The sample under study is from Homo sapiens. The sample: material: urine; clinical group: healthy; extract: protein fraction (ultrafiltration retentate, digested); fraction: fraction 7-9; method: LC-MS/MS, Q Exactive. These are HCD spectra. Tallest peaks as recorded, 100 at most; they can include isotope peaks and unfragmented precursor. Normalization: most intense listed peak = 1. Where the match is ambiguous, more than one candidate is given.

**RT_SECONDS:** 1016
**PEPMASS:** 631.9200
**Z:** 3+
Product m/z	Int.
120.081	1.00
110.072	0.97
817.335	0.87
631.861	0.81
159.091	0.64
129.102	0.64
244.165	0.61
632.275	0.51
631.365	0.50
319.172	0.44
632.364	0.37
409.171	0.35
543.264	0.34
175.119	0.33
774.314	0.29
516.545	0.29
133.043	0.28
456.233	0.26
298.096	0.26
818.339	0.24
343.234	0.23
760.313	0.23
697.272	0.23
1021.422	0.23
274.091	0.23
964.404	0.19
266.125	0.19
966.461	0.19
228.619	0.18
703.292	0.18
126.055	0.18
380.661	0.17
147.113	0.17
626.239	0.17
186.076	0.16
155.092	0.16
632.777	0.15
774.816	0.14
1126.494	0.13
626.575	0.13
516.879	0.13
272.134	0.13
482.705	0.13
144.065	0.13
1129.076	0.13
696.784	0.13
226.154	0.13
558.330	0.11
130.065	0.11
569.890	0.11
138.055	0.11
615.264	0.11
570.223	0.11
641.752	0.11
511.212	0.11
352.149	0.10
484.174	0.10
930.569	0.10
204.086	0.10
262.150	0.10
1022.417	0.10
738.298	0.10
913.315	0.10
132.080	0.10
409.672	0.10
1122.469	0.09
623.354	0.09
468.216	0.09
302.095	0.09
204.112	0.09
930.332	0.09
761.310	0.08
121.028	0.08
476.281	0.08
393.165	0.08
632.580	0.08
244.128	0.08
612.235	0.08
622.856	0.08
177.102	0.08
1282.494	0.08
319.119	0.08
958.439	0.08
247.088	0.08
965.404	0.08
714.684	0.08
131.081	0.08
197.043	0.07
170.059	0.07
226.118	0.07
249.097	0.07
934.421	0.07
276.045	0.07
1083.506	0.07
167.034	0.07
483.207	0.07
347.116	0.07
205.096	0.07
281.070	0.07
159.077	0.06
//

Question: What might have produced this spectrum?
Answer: WC[Carbamidomethyl]HQC[Carbamidomethyl]TGFGGC[Carbamidomethyl]SHGSR
Confidence in the match: 90%

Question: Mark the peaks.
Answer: 110.072 imm. H; 120.081 imm. F; 131.081 TG-CO internal; 133.043 imm. C(cam); 159.077 TG internal; 159.091 imm. W; 175.119 y1; 177.102 GF-CO internal; 205.096 GF internal; 228.619 y4²⁺; 262.150 y2; 266.125 HQ internal; 272.134 y5²⁺; 298.096 C[Carbamidomethyl]H internal; 319.119 a2; 319.172 y3; 347.116 b2; 352.149 y6²⁺; 380.661 y7²⁺; 409.171 y8²⁺; 409.672 y8²⁺+i; 456.233 y4; 482.705 y9²⁺; 483.207 y9²⁺+i; 484.174 b3; 511.212 y10²⁺; 516.545 y14³⁺; 516.879 y14³⁺+i; 543.264 y5; 569.890 y15³⁺; 570.223 y15³⁺+i; 612.235 b4; 626.239 parent-NH3³⁺; 626.575 parent-NH3³⁺+i; 641.752 y12²⁺; 696.784 y13-H2O²⁺; 697.272 y13-NH3²⁺; 703.292 y6; 760.313 y7; 761.310 y7+i; 774.314 y14²⁺; 774.816 y14²⁺+i; 817.335 y8; 818.339 y8+i; 913.315 b7-NH3; 930.332 b7; 964.404 y9; 965.404 y9+i; 1021.422 y10; 1022.417 y10+i; 1122.469 y11; 1282.494 y12